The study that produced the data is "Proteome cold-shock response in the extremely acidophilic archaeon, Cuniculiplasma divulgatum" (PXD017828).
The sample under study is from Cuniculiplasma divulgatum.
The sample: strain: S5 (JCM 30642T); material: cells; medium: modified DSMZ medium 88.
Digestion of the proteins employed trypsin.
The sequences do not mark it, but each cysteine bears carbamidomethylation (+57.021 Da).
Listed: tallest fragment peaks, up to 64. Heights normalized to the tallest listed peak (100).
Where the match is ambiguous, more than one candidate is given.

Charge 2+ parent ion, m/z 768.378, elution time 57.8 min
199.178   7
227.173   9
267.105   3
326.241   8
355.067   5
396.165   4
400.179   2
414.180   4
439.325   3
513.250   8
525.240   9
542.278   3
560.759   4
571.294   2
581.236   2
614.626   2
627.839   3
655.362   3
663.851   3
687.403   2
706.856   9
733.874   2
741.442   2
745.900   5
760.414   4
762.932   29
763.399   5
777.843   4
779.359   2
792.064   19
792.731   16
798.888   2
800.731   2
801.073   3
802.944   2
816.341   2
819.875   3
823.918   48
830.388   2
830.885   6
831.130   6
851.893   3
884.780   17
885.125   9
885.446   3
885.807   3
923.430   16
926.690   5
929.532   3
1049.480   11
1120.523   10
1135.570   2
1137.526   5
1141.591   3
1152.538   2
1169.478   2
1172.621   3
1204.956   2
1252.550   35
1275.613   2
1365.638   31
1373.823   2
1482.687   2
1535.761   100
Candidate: FSENELENAELLK
ID confidence: 90%
Mods: none | Formula: C67H106N16O25 | Explained intensity: 20% | Bond coverage: 3 of 12 | Species: Cuniculiplasma divulgatum | Observed mass: 1534.741 Da | Stretches of unproven order: F1-E3, N4-E5, L6-E7, N8-K13
Marked peaks:
199.178   7 = ?
227.173   9 = ?
267.105   3 = ?
326.241   8 = ?
355.067   5 = ?
396.165   4 = ?
400.179   2 = ?
414.180   4 = ?
439.325   3 = ?
513.250   8 = ?
525.240   9 = ?
542.278   3 = ?
560.759   4 = ?
571.294   2 = ?
581.236   2 = ?
614.626   2 = ?
627.839   3 = ?
655.362   3 = ?
663.851   3 = ?
687.403   2 = y6
706.856   9 = ?
733.874   2 = ?
741.442   2 = ?
745.900   5 = ?
760.414   4 = ?
762.932   29 = ?
763.399   5 = ?
777.843   4 = ?
779.359   2 = ?
792.064   19 = ?
792.731   16 = ?
798.888   2 = ?
800.731   2 = ?
801.073   3 = ?
802.944   2 = ?
816.341   2 = ?
819.875   3 = ?
823.918   48 = ?
830.388   2 = ?
830.885   6 = ?
831.130   6 = ?
851.893   3 = ?
884.780   17 = ?
885.125   9 = ?
885.446   3 = ?
885.807   3 = ?
923.430   16 = ?
926.690   5 = ?
929.532   3 = y8
1049.480   11 = ?
1120.523   10 = ?
1135.570   2 = ?
1137.526   5 = ?
1141.591   3 = ?
1152.538   2 = ?
1169.478   2 = ?
1172.621   3 = y10
1204.956   2 = ?
1252.550   35 = ?
1275.613   2 = ?
1365.638   31 = ?
1373.823   2 = ?
1482.687   2 = ?
1535.761   100 = p